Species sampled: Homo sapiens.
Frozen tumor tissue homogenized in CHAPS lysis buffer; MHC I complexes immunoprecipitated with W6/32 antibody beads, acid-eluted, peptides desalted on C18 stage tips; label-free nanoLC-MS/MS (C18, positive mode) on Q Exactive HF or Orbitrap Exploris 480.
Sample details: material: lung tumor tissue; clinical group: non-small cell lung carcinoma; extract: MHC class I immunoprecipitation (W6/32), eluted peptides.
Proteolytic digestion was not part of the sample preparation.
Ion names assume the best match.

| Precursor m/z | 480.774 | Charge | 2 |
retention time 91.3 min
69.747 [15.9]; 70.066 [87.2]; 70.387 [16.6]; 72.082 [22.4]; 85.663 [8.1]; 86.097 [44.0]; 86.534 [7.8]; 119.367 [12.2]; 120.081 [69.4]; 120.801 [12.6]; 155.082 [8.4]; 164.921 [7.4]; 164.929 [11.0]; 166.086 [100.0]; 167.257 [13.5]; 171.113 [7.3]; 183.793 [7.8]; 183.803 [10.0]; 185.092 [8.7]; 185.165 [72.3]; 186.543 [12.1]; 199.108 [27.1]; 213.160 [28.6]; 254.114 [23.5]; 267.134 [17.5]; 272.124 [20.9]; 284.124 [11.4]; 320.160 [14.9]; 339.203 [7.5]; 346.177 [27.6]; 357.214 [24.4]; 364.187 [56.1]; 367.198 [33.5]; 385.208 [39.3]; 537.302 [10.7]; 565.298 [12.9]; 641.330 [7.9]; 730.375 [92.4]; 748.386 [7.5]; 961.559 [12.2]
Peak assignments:
- 70.066: imm(P)
- 72.082: imm(V)
- 86.097: imm(L/I)
- 120.081: imm(F)
- 166.086: y1+
- 171.113: internal PT-CO
- 185.092: internal PS
- 185.165: a2+
- 199.108: internal PT
- 213.160: b2+
- 254.114: internal PSS-H2O
- 267.134: y2+
- 272.124: internal PSS
- 346.177: y3-H2O+
- 364.187: y3+
- 385.208: internal LPSS
- 730.375: y7-H2O+
- 748.386: y7+
Peptide call: VLPSSLPTF [0.98]
Modifications: none | Theoretical neutral mass: 959.5328 Da | Intensity explained: 73% | Bond coverage: 4 of 8 | Organism: Homo sapiens | Observed mass: 959.533 Da